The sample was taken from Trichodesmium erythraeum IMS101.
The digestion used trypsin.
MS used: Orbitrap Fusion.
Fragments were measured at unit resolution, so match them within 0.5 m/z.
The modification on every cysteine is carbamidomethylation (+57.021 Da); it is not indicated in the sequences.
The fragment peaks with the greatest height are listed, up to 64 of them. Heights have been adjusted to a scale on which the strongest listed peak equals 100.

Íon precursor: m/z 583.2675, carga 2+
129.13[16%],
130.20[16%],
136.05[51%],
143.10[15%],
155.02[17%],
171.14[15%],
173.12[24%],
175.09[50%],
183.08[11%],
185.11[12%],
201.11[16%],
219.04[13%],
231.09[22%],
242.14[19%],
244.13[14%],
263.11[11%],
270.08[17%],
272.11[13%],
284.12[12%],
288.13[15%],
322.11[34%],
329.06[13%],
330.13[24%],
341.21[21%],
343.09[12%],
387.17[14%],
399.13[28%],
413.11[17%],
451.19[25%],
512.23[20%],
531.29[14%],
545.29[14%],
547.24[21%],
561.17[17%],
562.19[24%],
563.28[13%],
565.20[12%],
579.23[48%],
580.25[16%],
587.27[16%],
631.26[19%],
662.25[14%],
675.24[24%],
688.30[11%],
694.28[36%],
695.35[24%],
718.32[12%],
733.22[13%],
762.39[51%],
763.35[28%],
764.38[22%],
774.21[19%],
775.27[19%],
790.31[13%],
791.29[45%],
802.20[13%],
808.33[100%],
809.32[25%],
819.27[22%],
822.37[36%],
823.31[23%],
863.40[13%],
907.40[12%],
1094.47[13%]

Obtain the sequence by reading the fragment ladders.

A neutral mass of 1164.520 Da follows from the precursor at m/z 583.2675 with charge 2+.

y series from the C-terminal end, starting value H2O + H+ (19.018):
y1 175.09: +156.07 = R
y2 322.11: +147.02 = F
y3 451.19: +129.08 = E
y4 579.23: +128.04 = K/Q
y5 694.28: +115.05 = D
y6 808.33: +114.05 = N
y7 907.40: +99.07 = V
Subtract the last y ion from the whole peptide (MH+): 258.13 = tentatively E + E

Combined: [gap 258.13]VND(K/Q)EFR. These steps give only the mass of each gap.

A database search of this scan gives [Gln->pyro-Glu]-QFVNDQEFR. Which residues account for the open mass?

Gap 258.13 -> [Gln->pyro-Glu]-QF (258.100)
Its calculated mass is 1164.520 Da, and the precursor gives 1164.520.

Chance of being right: 99%
Matched peaks: 808.33 y6 | 175.09 y1 | 579.23 y4 | 791.29 y6-NH3 | 694.28 y5 | 322.11 y2 | 451.19 y3 | 809.32 y6 isotope | 562.19 y4-NH3 | 330.13 a3 | 231.09 a2 | 341.21 b3-NH3 | 242.14 b2-NH3 | 580.25 y4 isotope | 587.27 b5 | 790.31 y6-H2O | 907.40 y7